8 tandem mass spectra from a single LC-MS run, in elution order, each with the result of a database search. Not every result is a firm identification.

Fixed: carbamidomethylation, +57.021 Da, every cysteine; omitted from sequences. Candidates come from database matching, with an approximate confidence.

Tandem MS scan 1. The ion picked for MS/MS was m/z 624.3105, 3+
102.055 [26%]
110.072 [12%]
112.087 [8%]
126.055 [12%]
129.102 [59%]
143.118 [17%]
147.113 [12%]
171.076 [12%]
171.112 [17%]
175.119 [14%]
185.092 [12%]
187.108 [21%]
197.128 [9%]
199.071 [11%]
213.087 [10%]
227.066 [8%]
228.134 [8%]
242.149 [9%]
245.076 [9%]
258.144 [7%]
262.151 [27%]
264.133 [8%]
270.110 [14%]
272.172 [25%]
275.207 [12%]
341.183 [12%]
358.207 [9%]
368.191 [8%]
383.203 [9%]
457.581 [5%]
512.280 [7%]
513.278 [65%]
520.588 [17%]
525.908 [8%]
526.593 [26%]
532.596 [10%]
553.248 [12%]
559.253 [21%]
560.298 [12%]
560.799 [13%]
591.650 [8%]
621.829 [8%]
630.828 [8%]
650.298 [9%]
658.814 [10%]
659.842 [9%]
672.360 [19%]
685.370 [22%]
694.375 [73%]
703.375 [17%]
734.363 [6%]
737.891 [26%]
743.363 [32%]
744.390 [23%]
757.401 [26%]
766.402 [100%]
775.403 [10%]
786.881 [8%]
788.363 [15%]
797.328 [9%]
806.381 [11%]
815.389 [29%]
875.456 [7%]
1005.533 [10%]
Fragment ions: y1 +R at 175.119, y2 +P at 272.172, y5 +PGS at 513.278, y13 2+ at 743.363, y14 2+ +S at 786.881, y15 2+ +G at 815.389, b3 +AGL at 242.149, y13-H3PO4 2+ at 694.375, y13-H2O 2+ at 734.363, y14-H3PO4 2+ at 737.891, y15-H3PO4 2+ at 766.402, y15-H2O 2+ at 806.381, b5-H2O at 368.191, prec-H3PO4 3+ at 591.650, internal GLG at 228.134, internal LGS at 258.144, internal PER at 383.203, imm. E at 102.055, imm. R-NH3 at 112.087
Peptide matches:
1) AGLGSPERPPKTS(ph)PGSPR, probability 0.75
2) AGLGSPERPPKT(ph)SPGSPR, probability 0.10
Positional isomers that this scan does not fully resolve.

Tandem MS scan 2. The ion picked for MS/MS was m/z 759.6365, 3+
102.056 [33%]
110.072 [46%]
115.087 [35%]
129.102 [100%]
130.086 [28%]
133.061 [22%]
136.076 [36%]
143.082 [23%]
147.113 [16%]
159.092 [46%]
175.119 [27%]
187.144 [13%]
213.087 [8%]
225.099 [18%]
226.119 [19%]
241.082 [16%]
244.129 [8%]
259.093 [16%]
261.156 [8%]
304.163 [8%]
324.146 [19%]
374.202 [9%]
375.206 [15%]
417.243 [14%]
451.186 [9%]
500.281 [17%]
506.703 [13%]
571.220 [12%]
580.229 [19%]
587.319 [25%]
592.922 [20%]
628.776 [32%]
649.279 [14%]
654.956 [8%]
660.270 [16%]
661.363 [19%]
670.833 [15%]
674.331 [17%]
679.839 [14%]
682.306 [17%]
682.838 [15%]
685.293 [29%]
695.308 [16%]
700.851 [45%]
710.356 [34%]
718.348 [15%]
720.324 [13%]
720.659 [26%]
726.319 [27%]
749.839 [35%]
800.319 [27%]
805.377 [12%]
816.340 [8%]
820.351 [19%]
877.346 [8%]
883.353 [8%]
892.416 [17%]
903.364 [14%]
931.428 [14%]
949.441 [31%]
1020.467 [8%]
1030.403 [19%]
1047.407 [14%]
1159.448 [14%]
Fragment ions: y1 +R at 175.119, y2 +E at 304.163, y3 +L at 417.243, y6 +MST(ph) at 816.340, y7 +S at 903.364, y9 +GS at 1047.407, b7 at 685.293, b8 +D at 800.319, b9 2+ +T at 451.186, b10 +E at 1030.403, b11 +E at 1159.448, b11 2+ at 580.229, y4-H3PO4 at 500.281, y5-H3PO4 at 587.319, y6-H3PO4 at 718.348, y7-H3PO4 at 805.377, y8-H3PO4 at 892.416, y9-H3PO4 at 949.441, y10-H3PO4 at 1020.467, b9-H2O at 883.353, b10-H2O 2+ at 506.703, b11-H2O 2+ at 571.220, imm. E at 102.056, imm. H at 110.072
Peptide matches:
1) STSHSGQDTEEAGSSMST(ph)LER, probability 0.85
2) STSHSGQDTEEAGSSMS(ph)TLER, probability 0.10
Positional isomers that this scan does not fully resolve.

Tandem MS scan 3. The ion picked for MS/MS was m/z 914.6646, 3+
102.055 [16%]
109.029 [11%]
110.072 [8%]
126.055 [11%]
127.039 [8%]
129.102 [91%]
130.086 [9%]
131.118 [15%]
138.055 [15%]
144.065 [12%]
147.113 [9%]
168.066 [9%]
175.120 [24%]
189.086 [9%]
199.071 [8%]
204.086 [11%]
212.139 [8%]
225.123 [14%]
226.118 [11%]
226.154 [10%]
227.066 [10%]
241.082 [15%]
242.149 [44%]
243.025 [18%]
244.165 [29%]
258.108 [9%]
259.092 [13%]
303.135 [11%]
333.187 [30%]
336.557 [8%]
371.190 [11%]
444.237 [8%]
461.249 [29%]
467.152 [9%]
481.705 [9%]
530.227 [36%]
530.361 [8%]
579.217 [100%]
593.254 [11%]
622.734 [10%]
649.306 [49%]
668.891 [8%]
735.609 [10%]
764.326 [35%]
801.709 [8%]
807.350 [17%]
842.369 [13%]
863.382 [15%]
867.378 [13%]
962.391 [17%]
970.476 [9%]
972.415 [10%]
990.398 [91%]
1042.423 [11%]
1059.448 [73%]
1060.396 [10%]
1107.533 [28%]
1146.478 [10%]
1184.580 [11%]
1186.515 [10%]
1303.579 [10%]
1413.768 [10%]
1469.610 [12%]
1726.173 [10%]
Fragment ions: y1 +R at 175.120, y3 +SA at 333.187, y4 +Q at 461.249, y6 +GM at 649.306, y7 +D at 764.326, y10 2+ +PS(ph)E at 579.217, y11 2+ +S at 622.734, b2 +LQ at 242.149, b3 +E at 371.190, y9-H3PO4 at 962.391, y9-H3PO4 2+ at 481.705, y10-H3PO4 at 1059.448, y10-H3PO4 2+ at 530.227, y11-H3PO4 at 1146.478, b2-NH3 at 225.123, internal EE-H2O at 241.082, internal QE at 258.108, internal EE at 259.092, imm. E at 102.055
Peptide matches:
1) LQEEGGGSDEEET(ph)GSPS(ph)EDGMQSAR, probability 0.50
2) LQEEGGGS(ph)DEEETGSPS(ph)EDGMQSAR, probability 0.35
Positional isomers that this scan does not fully resolve.

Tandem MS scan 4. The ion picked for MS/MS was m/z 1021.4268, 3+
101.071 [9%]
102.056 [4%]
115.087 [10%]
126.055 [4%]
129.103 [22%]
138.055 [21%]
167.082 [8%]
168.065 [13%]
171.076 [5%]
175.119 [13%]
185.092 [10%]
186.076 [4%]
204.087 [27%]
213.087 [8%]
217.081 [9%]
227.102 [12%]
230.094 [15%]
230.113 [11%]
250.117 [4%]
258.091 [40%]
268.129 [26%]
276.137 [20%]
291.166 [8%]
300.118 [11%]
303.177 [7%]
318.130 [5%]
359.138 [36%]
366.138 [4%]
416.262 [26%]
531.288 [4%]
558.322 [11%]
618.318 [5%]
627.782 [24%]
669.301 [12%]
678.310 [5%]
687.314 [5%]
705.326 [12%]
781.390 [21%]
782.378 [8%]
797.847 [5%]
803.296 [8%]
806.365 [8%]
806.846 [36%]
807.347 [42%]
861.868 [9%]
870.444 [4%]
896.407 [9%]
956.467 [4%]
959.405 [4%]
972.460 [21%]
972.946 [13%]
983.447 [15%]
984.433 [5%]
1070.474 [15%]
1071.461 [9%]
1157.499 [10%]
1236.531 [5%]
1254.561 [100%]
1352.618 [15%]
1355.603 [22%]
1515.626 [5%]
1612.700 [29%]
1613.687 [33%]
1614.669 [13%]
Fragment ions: y1 +R at 175.119, y2 +Q at 303.177, y3 +L at 416.262, y4 +D at 531.288, y5 +S at 618.318, y6 +Y at 781.390, y7 +D at 896.407, y8 +S at 983.447, y9 +S at 1070.474, y10 +S at 1157.499, y11 +P at 1254.561, y11 2+ at 627.782, y12 +T at 1355.603, y12 2+ at 678.310, y13 +C at 1515.626, y14 +P at 1612.700, y14 2+ at 806.846, b2 +M(ox)K at 276.137, b7 at 803.296, y11-H2O at 1236.531, y12-H2O 2+ at 669.301, y14-H2O 2+ at 797.847, y15-H2O 2+ at 861.868, y19-NH3 2+ at 1071.461, b7-H3PO4 at 705.326, b8-H3PO4 at 806.365, b13-H3PO4 at 1352.618, internal PS-H2O at 167.082, internal PS at 185.092, internal SE at 217.081, internal PC-CO at 230.094, internal TQ at 230.113, internal PC at 258.091, internal TSE-H2O at 300.118, internal TSE at 318.130, internal PCT at 359.138, imm. Q at 101.071, imm. E at 102.056, y14 2+ isotope at 807.347
Peptide matches:
1) M(ox)KS(ph)SSSVTTSETQPCTPSSSDYSDLQR, probability 0.30
2) M(ox)KSSS(ph)SVTTSETQPCTPSSSDYSDLQR, probability 0.25
3) M(ox)KSS(ph)SSVTTSETQPCTPSSSDYSDLQR, probability 0.25
4) M(ox)KSSSS(ph)VTTSETQPCTPSSSDYSDLQR, probability 0.15
Positional isomers that this scan does not fully resolve.

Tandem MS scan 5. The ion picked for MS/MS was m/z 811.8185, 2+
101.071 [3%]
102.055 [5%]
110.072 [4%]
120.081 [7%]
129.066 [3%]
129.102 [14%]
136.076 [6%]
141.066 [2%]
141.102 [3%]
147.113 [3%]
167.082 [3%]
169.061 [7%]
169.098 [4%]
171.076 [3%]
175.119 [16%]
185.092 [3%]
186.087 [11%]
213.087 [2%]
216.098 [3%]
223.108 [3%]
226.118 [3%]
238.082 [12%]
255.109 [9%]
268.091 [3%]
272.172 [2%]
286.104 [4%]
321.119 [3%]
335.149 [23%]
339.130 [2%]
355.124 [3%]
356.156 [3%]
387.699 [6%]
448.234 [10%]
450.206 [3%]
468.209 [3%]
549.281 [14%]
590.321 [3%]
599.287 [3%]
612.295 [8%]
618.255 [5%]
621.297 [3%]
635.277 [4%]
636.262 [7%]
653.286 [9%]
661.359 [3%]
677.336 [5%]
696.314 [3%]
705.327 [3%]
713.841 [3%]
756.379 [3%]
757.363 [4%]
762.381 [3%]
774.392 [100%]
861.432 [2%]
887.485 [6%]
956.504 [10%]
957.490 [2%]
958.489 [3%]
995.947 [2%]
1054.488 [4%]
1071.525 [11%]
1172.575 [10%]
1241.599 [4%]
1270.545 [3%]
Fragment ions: y1 +R at 175.119, y2 +C at 335.149, y3 +I at 448.234, y4 +T at 549.281, y5 +Q at 677.336, y6 +P at 774.392, y6 2+ at 387.699, y10 at 1270.545, b2 +GQ at 186.087, y6-H2O at 756.379, y6-NH3 at 757.363, y8-H3PO4 at 956.504, y9-H3PO4 at 1071.525, y10-H3PO4 at 1172.575, b2-NH3 at 169.061, b3-H3PO4 at 255.109, b4-H3PO4 at 356.156, internal PQ at 226.118, imm. Q at 101.071
Peptide matches:
1) GQS(ph)TDS(ph)LPQTICR, probability 0.99

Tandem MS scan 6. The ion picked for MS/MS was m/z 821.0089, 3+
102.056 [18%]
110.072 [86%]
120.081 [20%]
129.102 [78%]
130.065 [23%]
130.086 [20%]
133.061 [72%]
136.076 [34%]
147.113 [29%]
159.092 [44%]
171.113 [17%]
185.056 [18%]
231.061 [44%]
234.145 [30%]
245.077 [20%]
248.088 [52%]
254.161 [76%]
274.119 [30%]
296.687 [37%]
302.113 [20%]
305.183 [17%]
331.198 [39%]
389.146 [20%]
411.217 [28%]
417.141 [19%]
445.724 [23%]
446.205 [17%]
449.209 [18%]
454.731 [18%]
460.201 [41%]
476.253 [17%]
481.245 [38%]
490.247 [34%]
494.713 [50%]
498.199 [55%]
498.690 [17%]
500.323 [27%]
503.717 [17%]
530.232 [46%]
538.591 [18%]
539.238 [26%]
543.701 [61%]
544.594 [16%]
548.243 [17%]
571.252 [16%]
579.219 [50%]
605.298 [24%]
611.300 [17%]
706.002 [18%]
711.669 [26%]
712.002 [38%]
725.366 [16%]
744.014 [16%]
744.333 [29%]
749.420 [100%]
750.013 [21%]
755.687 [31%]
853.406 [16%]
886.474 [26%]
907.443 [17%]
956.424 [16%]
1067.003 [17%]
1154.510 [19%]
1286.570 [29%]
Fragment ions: y1 +N at 133.061, y2 +D at 248.088, y11 at 1286.570, b2 +RP at 254.161, y2-NH3 at 231.061, y3-NH3 at 417.141, b5-H3PO4 2+ at 296.687, b7-H3PO4 2+ at 460.201, b8-H3PO4 2+ at 503.717, b8-H2O 2+ at 543.701, b9-H3PO4 2+ at 539.238, b9-H2O 2+ at 579.219, internal SWD at 389.146, imm. E at 102.056, imm. H at 110.072, imm. W at 159.092
Peptide matches:
1) RPRLS(ph)S(ph)CSAPTETHSLSWDN, probability 0.65
2) RPRLS(ph)SCS(ph)APTETHSLSWDN, probability 0.20
Positional isomers that this scan does not fully resolve.

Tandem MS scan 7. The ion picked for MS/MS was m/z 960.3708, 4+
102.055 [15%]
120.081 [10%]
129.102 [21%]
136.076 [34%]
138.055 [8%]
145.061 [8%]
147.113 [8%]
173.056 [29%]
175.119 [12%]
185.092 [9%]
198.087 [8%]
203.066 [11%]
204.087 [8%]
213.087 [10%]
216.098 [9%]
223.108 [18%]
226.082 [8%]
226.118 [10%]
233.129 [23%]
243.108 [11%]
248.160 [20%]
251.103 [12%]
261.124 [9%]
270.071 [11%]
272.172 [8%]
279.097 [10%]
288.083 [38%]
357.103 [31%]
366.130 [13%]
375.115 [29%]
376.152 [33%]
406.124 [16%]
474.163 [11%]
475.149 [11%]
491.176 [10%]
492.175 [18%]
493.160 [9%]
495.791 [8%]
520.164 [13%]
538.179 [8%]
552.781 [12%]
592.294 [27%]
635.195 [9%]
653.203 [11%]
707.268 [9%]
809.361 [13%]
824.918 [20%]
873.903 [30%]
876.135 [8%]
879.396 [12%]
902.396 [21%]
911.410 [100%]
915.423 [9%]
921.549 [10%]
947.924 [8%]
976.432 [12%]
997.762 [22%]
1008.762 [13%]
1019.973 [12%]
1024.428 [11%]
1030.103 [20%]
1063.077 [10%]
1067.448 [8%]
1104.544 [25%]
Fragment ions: y1 +K at 147.113, y2 +T at 248.160, y5 +SQE at 592.294, y8 +TAD at 879.396, y10 +PK at 1104.544, y10 2+ at 552.781, y15 2+ at 873.903, b2 +DG at 173.056, b3 +D at 288.083, b4 +S at 375.115, b5 +Y at 538.179, b6 +D at 653.203, y1-H2O at 129.102, y15-H3PO4 2+ at 824.918, b3-H2O at 270.071, b4-H2O at 357.103, b5-H2O at 520.164, b6-H2O at 635.195, a2 at 145.061, internal DSY at 366.130, internal YDP at 376.152, internal DPYD at 491.176, imm. E at 102.055, imm. F at 120.081, imm. Y at 136.076
Peptide matches:
1) DGDSYDPYDFS(ph)DTEEEM(ox)PQVHT(ph)PKTADSQETK, probability 0.40
2) DGDSYDPY(ph)DFSDTEEEM(ox)PQVHT(ph)PKTADSQETK, probability 0.30
3) DGDSYDPYDFSDT(ph)EEEM(ox)PQVHT(ph)PKTADSQETK, probability 0.20
Positional isomers that this scan does not fully resolve.

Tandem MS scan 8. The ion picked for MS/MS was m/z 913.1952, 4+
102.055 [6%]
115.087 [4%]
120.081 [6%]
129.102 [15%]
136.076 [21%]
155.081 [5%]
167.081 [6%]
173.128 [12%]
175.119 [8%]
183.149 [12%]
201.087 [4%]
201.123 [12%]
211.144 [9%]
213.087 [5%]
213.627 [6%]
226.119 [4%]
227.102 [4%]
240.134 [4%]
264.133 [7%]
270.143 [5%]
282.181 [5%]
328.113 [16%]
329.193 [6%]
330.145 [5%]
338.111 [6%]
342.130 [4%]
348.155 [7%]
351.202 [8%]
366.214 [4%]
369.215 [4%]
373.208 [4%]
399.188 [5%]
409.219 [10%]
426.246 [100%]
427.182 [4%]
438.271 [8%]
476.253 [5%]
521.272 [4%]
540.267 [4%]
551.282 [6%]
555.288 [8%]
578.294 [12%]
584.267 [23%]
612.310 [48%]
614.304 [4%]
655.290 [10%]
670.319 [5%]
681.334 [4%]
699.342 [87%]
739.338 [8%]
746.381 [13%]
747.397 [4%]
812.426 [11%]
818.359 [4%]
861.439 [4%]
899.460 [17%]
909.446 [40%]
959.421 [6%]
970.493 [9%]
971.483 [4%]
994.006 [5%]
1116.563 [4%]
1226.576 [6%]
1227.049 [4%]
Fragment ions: y1 +R at 175.119, y3 +PG at 329.193, y4 +P at 426.246, y4 2+ at 213.627, y5 +E at 555.288, y6 +G at 612.310, y7 +S at 699.342, y8 +L at 812.426, y9 +S at 899.460, y10 +A at 970.493, b3 +VAS(ph) at 338.111, y4-NH3 at 409.219, y7-H2O at 681.334, b3-H3PO4 at 240.134, b6-H3PO4 at 521.272, b7-H3PO4 at 578.294, b9-H3PO4 at 746.381, b10-H3PO4 at 909.446, b23-NH3 2+ at 1227.049, internal GP at 155.081, internal SL-CO at 173.128, internal PL-CO at 183.149, internal SL at 201.123, internal PL at 211.144, internal PD at 213.087, internal GPA at 226.119, internal EP at 227.102, internal PLA at 282.181, internal PDD at 328.113, internal PYS-H2O at 330.145, internal PYS at 348.155, internal SPLA at 369.215, internal PDDV at 427.182, internal KPYS at 476.253, internal PDDVL at 540.267, internal PDDVLD at 655.290, imm. E at 102.055, imm. Y at 136.076
Peptide matches:
1) VAS(ph)PPSGPAYPDDVLDYGLKPYSPLASLSGEPPGR, probability 0.85

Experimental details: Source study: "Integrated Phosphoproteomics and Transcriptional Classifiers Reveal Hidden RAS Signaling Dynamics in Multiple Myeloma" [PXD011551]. This sample is of Homo sapiens origin. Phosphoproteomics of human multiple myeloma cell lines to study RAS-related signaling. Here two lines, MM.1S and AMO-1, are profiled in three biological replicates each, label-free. The sample: health: multiple myeloma; strain: AMO-1; extract: phosphopeptide enrichment (Fe3+-IMAC). The protease used was trypsin. Instrument used: Q Exactive Plus. Fragmentation used: HCD.